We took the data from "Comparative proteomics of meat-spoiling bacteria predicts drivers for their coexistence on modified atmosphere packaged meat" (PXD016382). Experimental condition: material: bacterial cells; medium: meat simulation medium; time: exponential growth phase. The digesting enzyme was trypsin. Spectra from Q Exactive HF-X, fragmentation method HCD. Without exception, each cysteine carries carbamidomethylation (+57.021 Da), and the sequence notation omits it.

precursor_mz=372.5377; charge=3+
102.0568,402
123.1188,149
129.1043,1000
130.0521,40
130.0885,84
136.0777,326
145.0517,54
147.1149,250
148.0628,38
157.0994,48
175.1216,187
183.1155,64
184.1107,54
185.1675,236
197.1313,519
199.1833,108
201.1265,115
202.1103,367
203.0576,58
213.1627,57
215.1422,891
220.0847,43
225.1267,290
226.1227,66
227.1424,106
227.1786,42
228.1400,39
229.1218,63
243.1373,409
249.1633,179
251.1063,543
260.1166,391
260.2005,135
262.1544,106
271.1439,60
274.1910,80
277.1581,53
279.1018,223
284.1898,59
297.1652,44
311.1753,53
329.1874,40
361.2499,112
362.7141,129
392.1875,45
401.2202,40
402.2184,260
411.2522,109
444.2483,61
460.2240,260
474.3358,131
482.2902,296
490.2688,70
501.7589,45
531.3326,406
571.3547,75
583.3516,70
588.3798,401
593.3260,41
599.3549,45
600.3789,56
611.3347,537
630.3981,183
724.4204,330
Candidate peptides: {"IDYLEAHVR": "99%"}
Matched intensity: 24%
Cleavages seen: 8 of 8
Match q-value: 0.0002
Residues whose order the peaks leave open: none
Assignments: 102.06 immonium E; 136.08 immonium Y; 175.12 y1; 201.13 a2; 229.12 b2; 274.19 y2; 297.17 y5-H2O 2+; 362.71 y6 2+; 392.19 b3; 411.25 y3; 444.25 y7 2+; 482.29 y4; 501.76 y8 2+; 593.33 y5-H2O; 611.33 y5; 724.42 y6